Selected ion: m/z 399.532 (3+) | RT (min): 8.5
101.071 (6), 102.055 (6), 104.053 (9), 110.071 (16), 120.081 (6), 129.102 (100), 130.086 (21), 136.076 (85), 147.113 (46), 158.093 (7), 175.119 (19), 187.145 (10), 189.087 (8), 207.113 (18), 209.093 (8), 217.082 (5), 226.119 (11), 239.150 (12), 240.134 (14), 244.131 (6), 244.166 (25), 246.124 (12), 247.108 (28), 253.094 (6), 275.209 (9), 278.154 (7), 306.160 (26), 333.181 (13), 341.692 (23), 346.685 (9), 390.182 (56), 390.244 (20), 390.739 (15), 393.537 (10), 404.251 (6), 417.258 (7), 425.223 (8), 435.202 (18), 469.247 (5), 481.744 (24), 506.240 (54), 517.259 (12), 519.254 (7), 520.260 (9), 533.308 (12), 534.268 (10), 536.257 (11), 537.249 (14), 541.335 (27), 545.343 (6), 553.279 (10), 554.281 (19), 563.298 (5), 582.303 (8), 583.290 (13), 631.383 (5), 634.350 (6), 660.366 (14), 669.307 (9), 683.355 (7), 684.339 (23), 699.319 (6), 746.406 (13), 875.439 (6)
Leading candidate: YASEDNIEKK [high, 99%]
PTMs: none
Calculated monoisotopic mass: 1195.5721 Da
Matched intensity: 34%
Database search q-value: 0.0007
From protein: Cytochrome c oxidase accessory protein CcoG (Celly_2053, F0REA0)
Location: 318-327
Neutral mass: 1195.574 Da
Residues the ladder does not order: N6-I7
Annotation: 129.10: y1-18, 136.08: immonium Y, 147.11: y1, 481.74: y8(2+), 130.09: y1-17, 207.11: a2, 746.41: y6, 517.26: y9(2+), 275.21: y2, 102.06: immonium E, 875.44: y7, 404.25: y3, 631.38: y5
Probable co-eluting peptide: VGSGAFMK (2+, m/z 398.70): 244.13: b3, 278.15: y2, 425.22: y3, 519.25: b6, 553.28: y5

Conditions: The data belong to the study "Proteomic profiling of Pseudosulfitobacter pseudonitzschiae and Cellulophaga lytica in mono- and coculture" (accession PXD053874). Species in the dataset: Cellulophaga lytica and Pseudosulfitobacter pseudonitzschiae. Sample conditions: material: cells from agar colonies; medium: RMAR agar (1.2% agar). Cleaved with trypsin. Run on Orbitrap Exploris 480, fragmented with HCD.